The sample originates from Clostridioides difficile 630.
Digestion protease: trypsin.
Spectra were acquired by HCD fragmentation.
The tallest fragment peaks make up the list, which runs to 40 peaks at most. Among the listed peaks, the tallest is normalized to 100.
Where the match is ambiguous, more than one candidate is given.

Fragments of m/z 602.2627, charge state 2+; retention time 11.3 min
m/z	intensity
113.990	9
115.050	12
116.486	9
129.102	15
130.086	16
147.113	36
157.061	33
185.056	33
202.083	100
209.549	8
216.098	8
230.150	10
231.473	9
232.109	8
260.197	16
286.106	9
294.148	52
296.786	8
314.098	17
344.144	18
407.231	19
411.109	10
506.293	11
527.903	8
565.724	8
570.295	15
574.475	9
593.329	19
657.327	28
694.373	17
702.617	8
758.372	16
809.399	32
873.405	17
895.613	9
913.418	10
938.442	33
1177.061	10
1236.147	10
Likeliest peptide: SNEDTSYIM(ox)K, very strong
Mods: oxidation on M9; Formula: C49H78N12O21S; Share of listed intensity explained: 68%; Bond coverage: 8 of 9; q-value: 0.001; Measured neutral mass: 1202.511 Da; Order taken from the database: S1-N2
Interpreted peaks:
113.990	9	n/a
115.050	12	n/a
116.486	9	n/a
129.102	15	y1-H2O
130.086	16	y1-NH3
147.113	36	y1
157.061	33	n/a
185.056	33	b2-NH3
202.083	100	b2
209.549	8	n/a
216.098	8	n/a
230.150	10	y2-CH4SO
231.473	9	n/a
232.109	8	n/a
260.197	16	n/a
286.106	9	n/a
294.148	52	y2
296.786	8	n/a
314.098	17	b3-NH3
344.144	18	n/a
407.231	19	y3
411.109	10	n/a
506.293	11	y4-CH4SO
527.903	8	n/a
565.724	8	n/a
570.295	15	y4
574.475	9	n/a
593.329	19	y5-CH4SO
657.327	28	y5
694.373	17	y6-CH4SO
702.617	8	n/a
758.372	16	y6
809.399	32	y7-CH4SO
873.405	17	y7
895.613	9	n/a
913.418	10	n/a
938.442	33	y8-CH4SO
1177.061	10	n/a
1236.147	10	n/a